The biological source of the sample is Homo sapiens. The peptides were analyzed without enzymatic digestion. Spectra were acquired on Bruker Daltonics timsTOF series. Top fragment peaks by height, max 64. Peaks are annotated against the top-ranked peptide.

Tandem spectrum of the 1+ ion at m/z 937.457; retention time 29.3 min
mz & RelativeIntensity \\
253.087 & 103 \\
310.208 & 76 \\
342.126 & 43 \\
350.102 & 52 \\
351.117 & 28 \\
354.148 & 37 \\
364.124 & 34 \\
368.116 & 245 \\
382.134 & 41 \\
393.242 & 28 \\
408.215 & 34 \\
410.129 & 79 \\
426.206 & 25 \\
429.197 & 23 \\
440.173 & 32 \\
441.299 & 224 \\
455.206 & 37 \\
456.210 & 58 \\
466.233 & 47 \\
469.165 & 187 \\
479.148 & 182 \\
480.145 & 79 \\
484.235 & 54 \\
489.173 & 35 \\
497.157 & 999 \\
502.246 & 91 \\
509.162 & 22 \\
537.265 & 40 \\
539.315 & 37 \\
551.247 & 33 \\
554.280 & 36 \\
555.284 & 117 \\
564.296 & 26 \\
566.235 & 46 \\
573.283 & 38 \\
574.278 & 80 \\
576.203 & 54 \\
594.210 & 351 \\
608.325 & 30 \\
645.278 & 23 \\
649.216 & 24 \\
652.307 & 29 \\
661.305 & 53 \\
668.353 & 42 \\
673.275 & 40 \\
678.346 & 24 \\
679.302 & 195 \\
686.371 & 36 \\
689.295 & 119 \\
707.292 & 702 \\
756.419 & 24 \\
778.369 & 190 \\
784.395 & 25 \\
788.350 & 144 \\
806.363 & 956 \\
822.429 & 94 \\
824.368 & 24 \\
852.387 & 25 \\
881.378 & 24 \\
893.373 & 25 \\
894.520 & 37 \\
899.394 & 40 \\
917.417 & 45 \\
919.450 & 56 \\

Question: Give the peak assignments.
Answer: y4 = 441.30; y7 = 822.43; b2 = 253.09; b3 = 368.12; b4 = 497.16; b5 = 594.21; b6 = 707.29; b7 = 806.36; b4-18 = 479.15; b5-18 = 576.20; b7-18 = 788.35; a4 = 469.17; a6 = 679.30; a7 = 778.37; p-18 = 919.45; int(PIV) = 310.21; int(DEP) = 342.13; int(HDE-18) = 364.12; int(HDE) = 382.13; int(DEPI) = 455.21; b4-18 isotope = 480.15

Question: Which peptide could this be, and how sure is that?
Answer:
#1 DHDEPIVL (confidence 99%)